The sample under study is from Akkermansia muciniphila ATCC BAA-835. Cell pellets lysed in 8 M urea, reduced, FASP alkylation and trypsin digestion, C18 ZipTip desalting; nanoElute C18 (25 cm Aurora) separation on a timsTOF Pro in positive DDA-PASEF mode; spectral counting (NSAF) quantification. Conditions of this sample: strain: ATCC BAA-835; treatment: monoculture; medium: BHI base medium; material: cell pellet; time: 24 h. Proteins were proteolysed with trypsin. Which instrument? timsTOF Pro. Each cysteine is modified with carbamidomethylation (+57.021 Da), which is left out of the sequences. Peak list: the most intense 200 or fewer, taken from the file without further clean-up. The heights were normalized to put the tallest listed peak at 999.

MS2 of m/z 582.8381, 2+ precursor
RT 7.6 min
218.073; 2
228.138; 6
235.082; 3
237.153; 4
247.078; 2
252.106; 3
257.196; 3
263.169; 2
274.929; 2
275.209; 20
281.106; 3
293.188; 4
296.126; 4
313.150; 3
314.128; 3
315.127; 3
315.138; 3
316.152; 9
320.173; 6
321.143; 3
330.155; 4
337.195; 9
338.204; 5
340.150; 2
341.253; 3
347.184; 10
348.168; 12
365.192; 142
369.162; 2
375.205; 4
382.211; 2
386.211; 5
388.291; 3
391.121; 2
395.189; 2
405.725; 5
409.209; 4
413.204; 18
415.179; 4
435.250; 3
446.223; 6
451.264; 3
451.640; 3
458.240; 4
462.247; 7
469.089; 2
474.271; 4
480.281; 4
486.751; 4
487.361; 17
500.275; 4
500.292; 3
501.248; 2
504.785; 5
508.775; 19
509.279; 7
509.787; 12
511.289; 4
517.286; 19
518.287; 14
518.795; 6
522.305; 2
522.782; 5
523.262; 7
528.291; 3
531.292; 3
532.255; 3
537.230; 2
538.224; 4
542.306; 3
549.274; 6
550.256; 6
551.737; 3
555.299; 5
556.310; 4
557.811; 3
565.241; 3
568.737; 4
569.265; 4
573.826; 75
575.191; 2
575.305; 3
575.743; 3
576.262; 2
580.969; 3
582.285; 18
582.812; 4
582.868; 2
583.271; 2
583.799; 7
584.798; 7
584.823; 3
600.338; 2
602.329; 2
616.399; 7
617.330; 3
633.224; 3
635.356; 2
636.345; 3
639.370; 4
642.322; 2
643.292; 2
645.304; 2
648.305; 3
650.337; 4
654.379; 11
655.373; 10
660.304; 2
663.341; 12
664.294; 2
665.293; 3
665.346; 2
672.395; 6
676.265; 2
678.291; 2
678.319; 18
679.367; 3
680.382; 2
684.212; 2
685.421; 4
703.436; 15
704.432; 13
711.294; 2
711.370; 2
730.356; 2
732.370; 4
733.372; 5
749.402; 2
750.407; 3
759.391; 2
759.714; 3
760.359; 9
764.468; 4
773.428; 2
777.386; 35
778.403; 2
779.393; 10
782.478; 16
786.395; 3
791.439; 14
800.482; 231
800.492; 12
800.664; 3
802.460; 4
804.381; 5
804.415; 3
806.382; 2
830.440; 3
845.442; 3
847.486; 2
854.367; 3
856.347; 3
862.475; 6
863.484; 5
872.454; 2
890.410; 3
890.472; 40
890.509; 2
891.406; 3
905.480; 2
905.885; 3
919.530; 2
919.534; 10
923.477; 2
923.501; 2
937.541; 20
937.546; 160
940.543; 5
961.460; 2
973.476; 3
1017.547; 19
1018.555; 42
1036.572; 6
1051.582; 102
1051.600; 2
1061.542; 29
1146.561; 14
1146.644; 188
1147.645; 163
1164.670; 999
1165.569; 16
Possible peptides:
  INHPSEVLKK - almost certain
Monoisotopic mass: 1163.6663 Da | Precursor error: -4.0 ppm | Bond coverage: 9 of 9 | Protein match: 30S ribosomal protein S1 (Amuc_0247, B2UME1) | Order not shown by the fragments: none
Annotated peaks: 1164.67 parent, 937.55 y8, 365.19 b3, 1051.58 y9, 573.83 parent-H2O++, 1018.56 b9, 890.47 b8, 777.39 b7, 275.21 y2, 517.29 y9-H2O++, 678.32 b6, 413.20 PSEV internal, 487.36 y4, 782.48 y7-H2O, 703.44 y6, 509.79 b9++, 800.49 y7, 348.17 b3-NH3, 654.38 PSEVLK internal, 347.18 b3-H2O, 919.53 y8-H2O, 337.20 a3, 316.15 SEV internal, 760.36 b7-NH3, 616.40 y5, 462.25 b4, 549.27 b5, 862.48 a8, 228.14 b2, 863.48 a8 iso1, 685.42 y6-H2O, 532.26 b5-NH3, 388.29 y3, 341.25 VLK internal, 257.20 y2-H2O, 660.30 b6-H2O, 759.39 b7-H2O, 872.45 b8-H2O